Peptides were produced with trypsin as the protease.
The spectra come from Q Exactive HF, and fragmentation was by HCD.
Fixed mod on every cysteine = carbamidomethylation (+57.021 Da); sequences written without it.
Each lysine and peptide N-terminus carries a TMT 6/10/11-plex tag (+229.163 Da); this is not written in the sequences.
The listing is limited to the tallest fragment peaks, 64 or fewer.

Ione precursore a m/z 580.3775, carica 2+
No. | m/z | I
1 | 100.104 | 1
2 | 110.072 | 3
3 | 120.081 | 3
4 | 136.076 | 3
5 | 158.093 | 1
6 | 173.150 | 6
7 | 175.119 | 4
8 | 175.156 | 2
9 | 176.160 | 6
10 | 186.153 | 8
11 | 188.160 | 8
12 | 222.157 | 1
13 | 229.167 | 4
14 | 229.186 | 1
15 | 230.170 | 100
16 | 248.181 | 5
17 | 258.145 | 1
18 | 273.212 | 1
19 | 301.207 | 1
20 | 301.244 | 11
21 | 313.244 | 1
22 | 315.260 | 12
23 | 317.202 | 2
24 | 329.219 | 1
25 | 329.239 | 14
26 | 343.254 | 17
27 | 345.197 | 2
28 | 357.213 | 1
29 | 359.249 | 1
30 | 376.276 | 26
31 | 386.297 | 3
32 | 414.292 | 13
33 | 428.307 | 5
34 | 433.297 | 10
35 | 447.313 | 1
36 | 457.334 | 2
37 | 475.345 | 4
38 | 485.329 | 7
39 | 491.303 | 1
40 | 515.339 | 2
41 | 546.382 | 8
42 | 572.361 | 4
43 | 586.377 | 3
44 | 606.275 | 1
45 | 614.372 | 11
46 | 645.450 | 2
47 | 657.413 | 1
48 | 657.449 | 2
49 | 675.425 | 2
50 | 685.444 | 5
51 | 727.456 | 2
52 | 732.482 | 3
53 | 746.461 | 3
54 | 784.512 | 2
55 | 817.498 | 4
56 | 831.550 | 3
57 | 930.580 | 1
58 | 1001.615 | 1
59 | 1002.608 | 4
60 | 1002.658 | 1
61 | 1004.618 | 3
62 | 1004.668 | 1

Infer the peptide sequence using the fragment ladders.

The precursor ion (m/z 580.3775, charge 2+) has a neutral mass of 1158.740 Da.

The y series goes from the C-terminus, and its starting value is water plus a proton (19.018):
y1 376.276: +357.258 = K(+229.16)
y2 433.297: +57.021 = G
y3 546.382: +113.085 = L/I
y4 675.425: +129.043 = E
y5 746.461: +71.036 = A
y6 817.498: +71.037 = A
Difference between MH+ and the last y ion: 342.25 = L/I with the terminal +229.16

The b series is read from the N-terminus and starts from a proton (1.007):
b1 343.254: +342.247 = L/I with the terminal +229.16
b2 414.292: +71.038 = A
b3 485.329: +71.037 = A
b4 614.372: +129.043 = E
b5 727.456: +113.084 = L/I
The whole peptide (MH+ - H2O) lies 414.28 above the last b ion, matching a gap that could be G + K(+229.16)

The matched peptide reads LAAELGK and has a calculated mass of 1158.738 Da. The mass differences alone cannot distinguish L from I.

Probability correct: 99%
Ion assignments: cleaved tag = 230.170, a1 = 315.260, b1 = 343.254, y1-NH3 = 359.249, y1 = 376.276, a2 = 386.297, b2 = 414.292, y2 = 433.297, a3 = 457.334, b3 = 485.329, y3 = 546.382, a4 = 586.377, b4 = 614.372, y4-H2O = 657.413, y4 = 675.425, b5 = 727.456, y5 = 746.461, y6 = 817.498